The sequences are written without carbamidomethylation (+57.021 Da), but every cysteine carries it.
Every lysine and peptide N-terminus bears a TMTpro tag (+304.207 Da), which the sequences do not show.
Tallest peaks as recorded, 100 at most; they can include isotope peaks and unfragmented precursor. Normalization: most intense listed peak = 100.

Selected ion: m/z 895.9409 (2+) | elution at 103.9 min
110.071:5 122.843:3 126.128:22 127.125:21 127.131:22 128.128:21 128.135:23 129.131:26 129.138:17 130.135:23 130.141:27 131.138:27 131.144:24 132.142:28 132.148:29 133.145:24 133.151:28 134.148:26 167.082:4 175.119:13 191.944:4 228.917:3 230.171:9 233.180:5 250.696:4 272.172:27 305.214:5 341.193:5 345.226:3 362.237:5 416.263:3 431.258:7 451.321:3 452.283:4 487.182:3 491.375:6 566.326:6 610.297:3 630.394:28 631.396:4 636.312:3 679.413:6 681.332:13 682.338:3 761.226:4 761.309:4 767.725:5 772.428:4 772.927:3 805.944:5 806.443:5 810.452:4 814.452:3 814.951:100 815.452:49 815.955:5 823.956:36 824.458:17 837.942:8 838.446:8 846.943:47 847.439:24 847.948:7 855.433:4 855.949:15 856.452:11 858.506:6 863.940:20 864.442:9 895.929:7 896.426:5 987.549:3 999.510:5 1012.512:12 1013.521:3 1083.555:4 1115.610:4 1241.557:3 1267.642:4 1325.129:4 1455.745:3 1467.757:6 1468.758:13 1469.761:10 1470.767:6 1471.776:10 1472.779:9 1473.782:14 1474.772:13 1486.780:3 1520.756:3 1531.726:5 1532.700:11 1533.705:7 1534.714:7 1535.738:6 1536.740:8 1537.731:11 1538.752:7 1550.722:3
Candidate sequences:
1. GS[Phospho]M[Oxidation]QELDTLAGLR - 99%
Chemical formula: C65[13C]7H125N18[15N]2O28PS; Matched intensity: 48%; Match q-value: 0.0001; Protein: A-type voltage-gated potassium channel KCND1 (Kcnd1, Q03719); Residues whose order the peaks leave open: S2-M3, L6-D7, T8-L9, G11-L12
Annotated peaks: 126.128: tag reporter, 127.125: tag reporter, 127.131: tag reporter, 128.128: tag reporter, 128.135: tag reporter, 129.131: tag reporter, 129.138: tag reporter, 130.135: tag reporter, 130.141: tag reporter, 131.138: tag reporter, 131.144: tag reporter, 132.142: tag reporter, 132.148: tag reporter, 133.145: tag reporter, 133.151: tag reporter, 134.148: tag reporter, 175.119: y_1, 305.214: whole tag, 345.226: y_3, 362.237: b_1, 416.263: y_4, 431.258: b_2-H3PO4, 630.394: y_6, 631.396: y_6 M+1, 846.943: parent-H3PO4++, 847.439: parent-H3PO4++ M+1, 847.948: parent-H3PO4++ M+2, 858.506: y_8, 863.940: parent-CH4SO++, 864.442: parent-CH4SO++ M+1, 987.549: y_9, 1115.610: y_10

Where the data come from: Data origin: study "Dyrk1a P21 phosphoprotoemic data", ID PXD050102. The sample was taken from Mus musculus. Recorded for this sample: material: whole brain; time: postnatal day 21; extract: phosphopeptide immunoaffinity enrichment. Digestion: trypsin. Setup: Orbitrap Fusion, HCD.